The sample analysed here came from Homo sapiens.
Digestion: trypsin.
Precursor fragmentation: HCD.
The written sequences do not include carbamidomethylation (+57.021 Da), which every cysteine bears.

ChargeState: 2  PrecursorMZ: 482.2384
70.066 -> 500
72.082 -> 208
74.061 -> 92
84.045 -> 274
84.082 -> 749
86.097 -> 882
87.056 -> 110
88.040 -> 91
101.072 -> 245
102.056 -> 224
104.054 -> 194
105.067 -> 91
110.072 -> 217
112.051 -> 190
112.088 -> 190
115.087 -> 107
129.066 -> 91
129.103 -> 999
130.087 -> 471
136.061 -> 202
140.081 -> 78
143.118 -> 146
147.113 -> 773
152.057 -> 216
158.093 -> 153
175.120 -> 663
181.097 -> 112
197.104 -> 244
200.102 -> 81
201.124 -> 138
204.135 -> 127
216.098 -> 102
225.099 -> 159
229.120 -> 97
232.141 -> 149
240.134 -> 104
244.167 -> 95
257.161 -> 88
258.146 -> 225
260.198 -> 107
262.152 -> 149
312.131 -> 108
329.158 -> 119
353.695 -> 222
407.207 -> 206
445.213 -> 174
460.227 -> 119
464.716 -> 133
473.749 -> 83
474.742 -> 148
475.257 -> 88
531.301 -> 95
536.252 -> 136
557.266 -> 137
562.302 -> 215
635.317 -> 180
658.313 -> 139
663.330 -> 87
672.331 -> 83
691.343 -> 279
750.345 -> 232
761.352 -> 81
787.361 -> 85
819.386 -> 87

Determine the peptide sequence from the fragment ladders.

For the precursor at m/z 482.2384 in charge state 2+, the neutral mass is 962.462 Da.

y series read C-terminus first; origin at water plus a proton (19.018):
y1 175.120: +156.102 = R
y3 407.207: +232.087 = a mass that would fit M + T
y4 536.252: +129.045 = E
y5 635.317: +99.065 = V
y6 750.345: +115.028 = D
Going from the last y ion to the whole peptide (MH+): 213.12 = a mass that would fit G + R, or N + V

b ladder from the N-terminus, baseline proton = 1.007:
b 329.158: +328.151 = a gap of unknown composition
b 557.266: +228.108 = a mass that would fit D + L/I, or E + V, or M + P
b 658.313: +101.047 = T
Remaining mass between the last b ion and MH+ - H2O: 287.15 = a mass that would fit M + R, or T + W

Across the two ladders, b 658.313 to the complement of y 175.120: 131.04 = M

These singly charged ions give only part of the sequence: {213.12}DVETMR.

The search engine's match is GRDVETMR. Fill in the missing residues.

The gap of 213.12 is GR, calculated 213.123.
Peptide mass: 962.460 Da (calculated).

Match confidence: 0.99
Fragment assignments:
72.082,Imm-V
74.061,Imm-T
84.045,Imm-E-H2O
88.040,Imm-D
102.056,Imm-E
104.054,Imm-M
112.088,Imm-R-NH3
158.093,y1-NH3
175.120,y1
197.104,b2-NH3
312.131,b3-NH3
329.158,b3
407.207,y3
445.213,y7-NH3^2
536.252,y4
557.266,b5
635.317,y5
658.313,b6
750.345,y6